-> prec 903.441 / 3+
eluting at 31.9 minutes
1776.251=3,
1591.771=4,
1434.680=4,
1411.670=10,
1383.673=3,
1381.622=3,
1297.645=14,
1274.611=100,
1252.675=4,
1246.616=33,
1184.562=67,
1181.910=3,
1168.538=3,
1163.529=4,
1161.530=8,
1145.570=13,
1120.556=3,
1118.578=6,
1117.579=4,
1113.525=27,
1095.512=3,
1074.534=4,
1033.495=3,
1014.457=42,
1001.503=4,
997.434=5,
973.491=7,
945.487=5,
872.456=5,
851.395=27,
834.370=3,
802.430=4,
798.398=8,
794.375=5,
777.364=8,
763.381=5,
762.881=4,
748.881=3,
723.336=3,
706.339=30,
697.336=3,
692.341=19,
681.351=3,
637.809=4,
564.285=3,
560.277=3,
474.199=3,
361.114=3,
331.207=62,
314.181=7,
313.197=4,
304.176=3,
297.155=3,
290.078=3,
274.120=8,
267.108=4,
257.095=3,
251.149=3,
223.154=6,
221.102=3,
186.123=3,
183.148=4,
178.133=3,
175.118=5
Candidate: IC[Carbamidomethyl]EAFRPVTAEHIAVYGAYNDQR[Dimethyl]
Estimated probability: 80%
Fragment matches:
  1274.611 b_11
  1184.562 y_10
  331.207 y_2
  1014.457 y_8
  1246.616 a_11
  706.339 b_12(2+)
  851.395 y_7
  1113.525 y_9
  1297.645 y_11
  1145.570 b_10
  1411.670 b_12
  777.364 b_6
  274.120 b_2
  798.398 b_14(2+)
  314.181 y_2-NH3
  973.491 b_8
  223.154 int HI-CO
  763.381 b_13(2+) isotope
  794.375 y_6
  945.487 a_8
  997.434 y_8-NH3
  762.881 b_13(2+)
  267.108 int EH
  1117.579 a_10
  313.197 y_2-H2O
  1074.534 b_9
  637.809 b_11(2+)
  251.149 int HI
  723.336 y_5
  1383.673 a_12
  186.123 y_1-NH3
  697.336 b_12-H2O(2+)
  560.277 y_4
  474.199 b_4
  361.114 int C[Carbamidomethyl]EA
  834.370 y_7-NH3
  1095.512 y_9-H2O
  564.285 b_10-H2O(2+)
  290.078 int C[Carbamidomethyl]E
  304.176 int FR

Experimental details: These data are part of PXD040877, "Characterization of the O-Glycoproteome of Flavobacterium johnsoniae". Taxonomy: Flavobacterium johnsoniae UW101. Conditions of this sample: strain: UW101; material: soluble fraction; extract: SDS-PAGE gel bands, trypsin digest. Proteolysis was carried out with trypsin. Mass spectrometer used: Orbitrap Fusion Lumos.